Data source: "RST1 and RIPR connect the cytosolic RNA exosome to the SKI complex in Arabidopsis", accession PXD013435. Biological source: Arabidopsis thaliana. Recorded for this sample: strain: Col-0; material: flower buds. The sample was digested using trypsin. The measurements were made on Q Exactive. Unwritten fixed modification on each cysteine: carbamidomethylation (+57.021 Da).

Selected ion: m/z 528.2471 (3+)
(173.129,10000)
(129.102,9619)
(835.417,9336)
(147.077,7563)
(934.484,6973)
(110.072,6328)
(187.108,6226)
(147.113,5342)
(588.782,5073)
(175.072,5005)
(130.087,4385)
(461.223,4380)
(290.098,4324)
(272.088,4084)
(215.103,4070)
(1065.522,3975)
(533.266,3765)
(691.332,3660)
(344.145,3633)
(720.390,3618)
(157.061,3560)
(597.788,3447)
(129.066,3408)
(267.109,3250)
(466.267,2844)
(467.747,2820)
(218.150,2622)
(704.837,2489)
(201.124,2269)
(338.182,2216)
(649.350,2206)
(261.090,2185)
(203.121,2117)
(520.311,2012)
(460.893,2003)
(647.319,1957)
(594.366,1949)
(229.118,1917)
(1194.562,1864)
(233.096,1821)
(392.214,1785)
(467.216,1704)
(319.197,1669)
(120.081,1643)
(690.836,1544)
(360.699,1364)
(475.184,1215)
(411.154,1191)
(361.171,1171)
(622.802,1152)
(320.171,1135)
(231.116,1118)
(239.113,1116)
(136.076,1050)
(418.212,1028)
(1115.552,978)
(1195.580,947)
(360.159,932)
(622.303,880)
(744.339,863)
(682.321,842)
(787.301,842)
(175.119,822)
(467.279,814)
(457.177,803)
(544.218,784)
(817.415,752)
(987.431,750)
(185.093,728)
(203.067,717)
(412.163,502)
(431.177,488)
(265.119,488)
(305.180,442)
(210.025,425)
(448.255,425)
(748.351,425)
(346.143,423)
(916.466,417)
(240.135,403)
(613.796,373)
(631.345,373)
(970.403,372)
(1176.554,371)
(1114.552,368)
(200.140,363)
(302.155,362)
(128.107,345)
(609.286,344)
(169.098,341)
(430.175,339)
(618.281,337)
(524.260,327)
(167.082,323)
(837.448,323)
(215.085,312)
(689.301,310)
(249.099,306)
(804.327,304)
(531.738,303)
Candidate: SSDVEMVDAEKSSAK, probability 0.99
PTMs: none
Calculated mass: 1581.7192 Da
Precursor error: +0.2 ppm
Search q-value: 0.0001
Residues the ladder does not order: none
Identified fragments: 147.113 (y1) | 218.150 (y2) | 305.180 (y3) | 392.214 (y4) | 520.311 (y5) | 649.350 (y6) | 720.390 (y7) | 360.699 (y7++) | 835.417 (y8) | 418.212 (y8++) | 934.484 (y9) | 467.747 (y9++) | 1065.522 (y10) | 533.266 (y10++) | 1194.562 (y11) | 597.788 (y11++) | 647.319 (y12++) | 704.837 (y13++) | 748.351 (y14++) | 175.072 (b2) | 290.098 (b3) | 129.102 (y1-H2O) | 130.087 (y1-NH3) | 200.140 (y2-H2O) | 201.124 (y2-NH3) | 631.345 (y6-H2O) | 916.466 (y9-H2O) | 524.260 (y10-H2O++) | 1176.554 (y11-H2O) | 588.782 (y11-H2O++) | 157.061 (b2-H2O) | 272.088 (b3-H2O) | 147.077 (a2) | 187.108 (int DV-CO) | 203.067 (int SD) | 203.121 (int MV-CO) | 215.103 (int DV) | 229.118 (int VE) | 231.116 (int MV) | 233.096 (int EM-CO) | 261.090 (int EM) | 344.145 (int DVE) | 346.143 (int MVD) | 360.159 (int VEM) | 431.177 (int SDVE) | 475.184 (int DVEM)